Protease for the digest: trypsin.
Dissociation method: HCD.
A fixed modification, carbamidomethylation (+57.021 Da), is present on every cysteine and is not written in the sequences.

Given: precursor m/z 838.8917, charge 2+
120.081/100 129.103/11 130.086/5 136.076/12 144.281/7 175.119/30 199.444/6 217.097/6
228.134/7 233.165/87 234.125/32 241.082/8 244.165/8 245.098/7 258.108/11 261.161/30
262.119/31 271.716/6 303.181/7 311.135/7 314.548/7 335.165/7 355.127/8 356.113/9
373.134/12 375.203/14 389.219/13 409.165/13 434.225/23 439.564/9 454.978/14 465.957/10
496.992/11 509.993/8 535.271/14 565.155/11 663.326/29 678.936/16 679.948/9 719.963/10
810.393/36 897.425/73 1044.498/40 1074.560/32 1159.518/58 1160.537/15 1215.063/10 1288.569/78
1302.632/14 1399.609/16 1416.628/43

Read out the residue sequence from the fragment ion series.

The precursor is at m/z 838.8917, its charge is 2+, and its neutral mass is 1675.769 Da.

y series from the C-terminal end, starting value H2O + H+ (19.018):
y1 175.119: +156.101 = R
y2 303.181: +128.062 = Q
y3 434.225: +131.044 = M
y4 535.271: +101.046 = T
y5 663.326: +128.055 = Q
y6 810.393: +147.067 = F
y7 897.425: +87.032 = S
y8 1044.498: +147.073 = F
y9 1159.518: +115.020 = D
y10 1288.569: +129.051 = E
y11 1416.628: +128.059 = Q
Last y ion to MH+: 260.15 = a gap that could be F + L/I

b series from the N-terminal end, starting value H+ (1.007):
b2 261.161: +260.154 = a gap that could be F + L/I
b3 389.219: +128.058 = Q

Result: [260.154 Da]QEDFSFQTMQR, incomplete where a mass is shown.

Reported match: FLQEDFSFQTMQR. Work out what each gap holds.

260.154 Da is FL, whose residues add up to 260.152.
The whole peptide comes to 1675.766 Da, against 1675.769 measured.

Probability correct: 99%
Matched peaks: {"immonium F": 120.08, "y1": 175.12, "a2": 233.17, "internal QE": 258.11, "b2": 261.16, "y2": 303.18, "internal QED-H2O": 355.13, "internal QED": 373.13, "b3": 389.22, "y3": 434.23, "y4": 535.27, "y5": 663.33, "y6": 810.39, "y7": 897.43, "y8": 1044.50, "y9": 1159.52, "y10": 1288.57, "y11-NH3": 1399.61, "y11": 1416.63}